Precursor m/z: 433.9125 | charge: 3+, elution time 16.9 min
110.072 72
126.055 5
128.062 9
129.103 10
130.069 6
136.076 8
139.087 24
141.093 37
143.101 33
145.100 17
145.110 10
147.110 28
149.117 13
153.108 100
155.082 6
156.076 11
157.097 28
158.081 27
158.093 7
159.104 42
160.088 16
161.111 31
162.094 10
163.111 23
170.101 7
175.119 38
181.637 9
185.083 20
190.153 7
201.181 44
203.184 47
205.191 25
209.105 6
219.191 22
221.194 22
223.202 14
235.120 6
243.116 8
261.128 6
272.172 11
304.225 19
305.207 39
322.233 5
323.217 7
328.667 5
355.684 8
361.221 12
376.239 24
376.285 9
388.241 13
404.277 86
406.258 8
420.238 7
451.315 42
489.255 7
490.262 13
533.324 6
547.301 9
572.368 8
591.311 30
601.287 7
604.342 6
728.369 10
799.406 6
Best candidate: [+304.2054]-VPAHTESVR 0.99
Mods: an iTRAQ 8-plex tag on the N-terminus
Monoisotopic mass: 1298.7250 Da
Intensity explained: 24%
Cleavages seen: 7 of 8
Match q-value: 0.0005
Precursor neutral mass: 1298.716 Da
Peaks accounted for: [(110.072, "immonium H"), (158.093, "y1-NH3"), (175.119, "y1"), (355.684, "y6-H2O++"), (361.221, "y3"), (376.285, "a1"), (404.277, "b1"), (490.262, "y4"), (572.368, "b3"), (591.311, "y5"), (728.369, "y6"), (799.406, "y7")]

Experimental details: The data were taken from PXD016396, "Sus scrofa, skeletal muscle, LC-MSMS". Biological source: Sus scrofa domesticus. Muscle lysed in SDS/urea buffer with PMSF, reduced with TCEP, alkylated with iodoacetamide, trypsin digested, iTRAQ 8-plex labelled, pooled and fractionated; nano-LC-MS/MS on an Orbitrap instrument. Conditions of this sample: run type: fraction series; strain: Duroc x Landrace x Large White crossbred; material: longissimus dorsi skeletal muscle; multiplexed diets: control (1.31% lysine), lysine deficiency (0.83% lysine), lysine rescue, pooled reference; fraction: 10. Proteins were proteolysed with trypsin. Instrument: Orbitrap Fusion, HCD.